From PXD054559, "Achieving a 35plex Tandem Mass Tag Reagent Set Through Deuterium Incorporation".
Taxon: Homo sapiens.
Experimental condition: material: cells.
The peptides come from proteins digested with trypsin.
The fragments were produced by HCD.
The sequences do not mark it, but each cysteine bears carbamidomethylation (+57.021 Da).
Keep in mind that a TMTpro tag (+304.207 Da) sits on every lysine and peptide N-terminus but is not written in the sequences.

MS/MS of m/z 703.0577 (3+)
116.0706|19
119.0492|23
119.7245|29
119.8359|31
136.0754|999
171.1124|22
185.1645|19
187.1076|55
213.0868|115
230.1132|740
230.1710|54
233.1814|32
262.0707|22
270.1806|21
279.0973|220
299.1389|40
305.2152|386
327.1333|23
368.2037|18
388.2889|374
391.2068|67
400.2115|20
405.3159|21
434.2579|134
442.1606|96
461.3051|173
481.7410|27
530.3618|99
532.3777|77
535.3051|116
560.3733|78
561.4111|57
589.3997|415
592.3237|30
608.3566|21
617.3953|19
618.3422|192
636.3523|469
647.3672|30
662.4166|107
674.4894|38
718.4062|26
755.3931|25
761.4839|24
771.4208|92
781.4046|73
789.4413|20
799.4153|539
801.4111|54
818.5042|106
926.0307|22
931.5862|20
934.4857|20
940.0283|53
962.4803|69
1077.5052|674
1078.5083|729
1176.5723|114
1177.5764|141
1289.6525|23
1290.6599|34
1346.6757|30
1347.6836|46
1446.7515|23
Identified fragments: 230.1132 y2 | 662.4166 y3 | 761.4839 y4 | 818.5042 y5 | 931.5862 y6 | 434.2579 b1 | 535.3051 b2 | 636.3523 b3 | 799.4153 b4 | 962.4803 b5 | 1077.5052 b6 | 1176.5723 b7 | 1289.6525 b8 | 1346.6757 b9 | 213.0868 y2-NH3 | 618.3422 b3-H2O | 781.4046 b4-H2O | 608.3566 a3 | 771.4208 a4 | 934.4857 a5 | 171.1124 internal LG | 270.1806 internal VLG | 279.0973 internal YD | 299.1389 internal YY-CO | 327.1333 internal YY | 442.1606 internal YYD | 530.3618 internal KP | 532.3777 internal VK | 589.3997 internal GVK | 136.0754 Y immonium | 305.2152 whole tag | 1078.5083 b6 13C | 1177.5764 b7 13C | 1290.6599 b8 13C | 1347.6836 b9 13C
Putative peptide: ETTYYDVLGVKPN (prob. 0.99)
Formula: C84[13C]14H153N17[15N]4O29
Protein match: DnaJ homolog subfamily A member 1 (DNAJA1, P31689)
Protein positions: 4-16
Precursor neutral mass: 2106.151 Da
Termini: one end was not made by the enzyme
Order not fixed by the main ion series: P12-N13